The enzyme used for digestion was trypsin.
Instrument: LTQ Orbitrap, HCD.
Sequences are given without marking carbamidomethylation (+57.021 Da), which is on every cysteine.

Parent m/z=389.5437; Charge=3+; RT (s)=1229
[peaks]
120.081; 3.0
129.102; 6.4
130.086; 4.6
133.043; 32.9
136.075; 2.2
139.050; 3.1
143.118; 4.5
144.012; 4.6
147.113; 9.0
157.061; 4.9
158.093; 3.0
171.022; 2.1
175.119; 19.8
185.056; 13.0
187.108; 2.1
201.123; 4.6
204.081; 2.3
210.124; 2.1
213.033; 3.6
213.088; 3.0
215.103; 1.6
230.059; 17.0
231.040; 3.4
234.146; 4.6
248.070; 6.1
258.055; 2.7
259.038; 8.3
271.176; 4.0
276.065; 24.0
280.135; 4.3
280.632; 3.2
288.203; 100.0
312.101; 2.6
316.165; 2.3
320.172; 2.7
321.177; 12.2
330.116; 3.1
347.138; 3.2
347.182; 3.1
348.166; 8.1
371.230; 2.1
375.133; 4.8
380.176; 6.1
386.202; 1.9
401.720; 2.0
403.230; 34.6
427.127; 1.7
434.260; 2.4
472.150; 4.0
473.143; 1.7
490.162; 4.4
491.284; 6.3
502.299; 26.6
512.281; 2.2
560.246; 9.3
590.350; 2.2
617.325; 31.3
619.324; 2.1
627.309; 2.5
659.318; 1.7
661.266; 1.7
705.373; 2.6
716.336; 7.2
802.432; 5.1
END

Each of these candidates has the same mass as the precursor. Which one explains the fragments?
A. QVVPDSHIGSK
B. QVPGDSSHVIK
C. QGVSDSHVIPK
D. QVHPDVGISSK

D
b and y ions matched in the spectrum: 2 for A, 1 for B, 1 for C and 9 for D.

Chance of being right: 99%
Peak annotations: y1 = 147.11, y2 = 234.15, y3 = 321.18, y4 = 434.26, y5 = 491.28, y6 = 590.35, y7 = 705.37, y8 = 802.43, y8++ = 401.72, y1-H2O = 129.10, y1-NH3 = 130.09, b2-H2O = 210.12, b3-H2O = 347.18, b3-NH3 = 348.17, b5-NH3 = 560.25, b5-H2O++ = 280.14, b6-NH3 = 659.32, b7-NH3 = 716.34